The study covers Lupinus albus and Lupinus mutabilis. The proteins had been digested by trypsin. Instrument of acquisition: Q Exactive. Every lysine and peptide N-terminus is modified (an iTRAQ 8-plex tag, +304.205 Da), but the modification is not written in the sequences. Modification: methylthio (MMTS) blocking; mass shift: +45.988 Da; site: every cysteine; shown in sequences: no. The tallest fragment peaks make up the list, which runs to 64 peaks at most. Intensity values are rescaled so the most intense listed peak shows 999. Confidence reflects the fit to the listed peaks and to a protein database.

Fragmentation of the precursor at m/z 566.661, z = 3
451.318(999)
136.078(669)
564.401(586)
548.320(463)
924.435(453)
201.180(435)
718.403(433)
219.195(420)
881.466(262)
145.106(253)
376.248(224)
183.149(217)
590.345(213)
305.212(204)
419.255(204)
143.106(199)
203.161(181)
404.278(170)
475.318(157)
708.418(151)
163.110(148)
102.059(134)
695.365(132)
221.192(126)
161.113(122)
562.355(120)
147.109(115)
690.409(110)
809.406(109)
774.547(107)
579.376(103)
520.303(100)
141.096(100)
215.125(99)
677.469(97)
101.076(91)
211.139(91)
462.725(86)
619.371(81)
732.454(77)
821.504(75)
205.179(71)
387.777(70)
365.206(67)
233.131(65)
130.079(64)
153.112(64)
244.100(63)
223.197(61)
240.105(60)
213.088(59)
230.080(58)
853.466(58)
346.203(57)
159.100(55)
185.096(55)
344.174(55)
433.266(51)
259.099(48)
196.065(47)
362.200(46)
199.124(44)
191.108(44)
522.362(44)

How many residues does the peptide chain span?
9 residues in total.

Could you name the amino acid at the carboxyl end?
Residue: lysine (K).

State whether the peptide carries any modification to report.
No.

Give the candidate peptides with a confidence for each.
NEFNDPILK [99%]

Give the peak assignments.
451.318 y1; 564.401 y2; 419.255 b1; 695.365 b3; 809.406 b4; 924.435 b5; 520.303 a2; 305.212 tag ion

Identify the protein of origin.
Eukaryotic translation initiation factor 3 subunit K (Lalb_Chr13g0299191, A0A6A4PJR2, Lupinus albus), residues 208 to 216 (shared; other genes: 1).